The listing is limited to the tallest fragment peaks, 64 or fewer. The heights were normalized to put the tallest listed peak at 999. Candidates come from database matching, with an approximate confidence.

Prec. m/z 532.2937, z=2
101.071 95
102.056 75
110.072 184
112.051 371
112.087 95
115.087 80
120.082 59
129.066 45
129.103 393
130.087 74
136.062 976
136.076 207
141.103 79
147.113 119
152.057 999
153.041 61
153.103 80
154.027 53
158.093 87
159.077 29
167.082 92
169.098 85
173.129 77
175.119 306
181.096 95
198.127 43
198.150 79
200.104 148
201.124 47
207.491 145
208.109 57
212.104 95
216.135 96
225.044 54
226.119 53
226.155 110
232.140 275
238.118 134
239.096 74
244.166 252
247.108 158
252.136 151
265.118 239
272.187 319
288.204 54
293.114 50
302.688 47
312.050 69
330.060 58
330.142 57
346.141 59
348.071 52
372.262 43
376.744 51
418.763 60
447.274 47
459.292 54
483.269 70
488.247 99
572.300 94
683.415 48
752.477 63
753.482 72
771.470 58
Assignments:
147.113: y1 +K
244.166: y2 +P
372.262: y3 +K
459.292: y4 +S
771.470: y7 +AQL
293.114: b2 +EY
129.103: y1-H2O
130.087: y1-NH3
226.155: y2-H2O
683.415: y6-NH3
346.141: b3-H2O
102.056: a1
265.118: a2
101.071: Imm-Q
136.076: Imm-Y
First choice: EYAQLSKPK
Estimated confidence: good, 90%
Runners-up: n/a
Modifications: none
Elemental formula: C48H78N12O15
Error: +1.8 ppm
Bond coverage: 5 of 8
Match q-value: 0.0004
Taxon: Neurospora crassa
Order taken from the database: E1-Y2, A3-L5

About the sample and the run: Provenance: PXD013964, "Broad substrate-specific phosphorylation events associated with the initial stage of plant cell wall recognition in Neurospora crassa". This sample is of Neurospora crassa origin. Recorded for this sample: strain: FGSC 2489; genotype: wild type; medium: Vogel's salts, pre-grown on 2% sucrose; treatment: glucomannodextrins; dose: 2 mM; time: 2 minute; extract: IMAC phosphopeptide enrichment. The protein sample was treated with trypsin for digestion. Spectra from Q Exactive.